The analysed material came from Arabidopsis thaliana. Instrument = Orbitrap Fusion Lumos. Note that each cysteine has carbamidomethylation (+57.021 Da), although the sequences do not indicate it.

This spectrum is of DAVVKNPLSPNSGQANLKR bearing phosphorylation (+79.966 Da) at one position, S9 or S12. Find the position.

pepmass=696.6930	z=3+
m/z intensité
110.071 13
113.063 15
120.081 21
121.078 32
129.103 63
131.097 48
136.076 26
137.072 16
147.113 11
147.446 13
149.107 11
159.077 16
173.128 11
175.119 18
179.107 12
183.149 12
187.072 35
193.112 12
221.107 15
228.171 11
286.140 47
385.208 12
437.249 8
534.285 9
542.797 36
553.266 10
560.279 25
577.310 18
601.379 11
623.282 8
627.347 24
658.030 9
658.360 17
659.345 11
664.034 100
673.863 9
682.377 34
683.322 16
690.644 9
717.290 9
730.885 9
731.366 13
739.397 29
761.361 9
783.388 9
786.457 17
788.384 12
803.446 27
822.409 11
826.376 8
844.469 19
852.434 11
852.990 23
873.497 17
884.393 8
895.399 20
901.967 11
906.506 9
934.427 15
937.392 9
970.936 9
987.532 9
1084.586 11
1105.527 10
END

Localization to S9 is in line with y10++ at 542.797, y8+ at 873.497 and y10+ at 1084.586; localization to S12 is not. Site: S9. Peptide: DAVVKNPLS(+79.97)PNSGQANLKR.

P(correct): 99%
Interpreted peaks: 175.12 = y1+, 601.38 = y5+, 786.46 = y7+, 873.50 = y8+, 437.25 = y8++, 987.53 = y9+, 1084.59 = y10+, 542.80 = y10++, 731.37 = y13++, 788.38 = y14++, 852.43 = y15++, 901.97 = y16++, 187.07 = b2+, 286.14 = b3+, 385.21 = b4+, 627.35 = b6+, 534.29 = y10-NH3++, 577.31 = y11-H3PO4++, 682.38 = y13-H3PO4++, 739.40 = y14-H3PO4++, 803.45 = y15-H3PO4++, 906.51 = b9-H3PO4+, 730.89 = b15-H3PO4++, 159.08 = a2+, 664.03 = precursor-H3PO4+++, 228.17 = int VK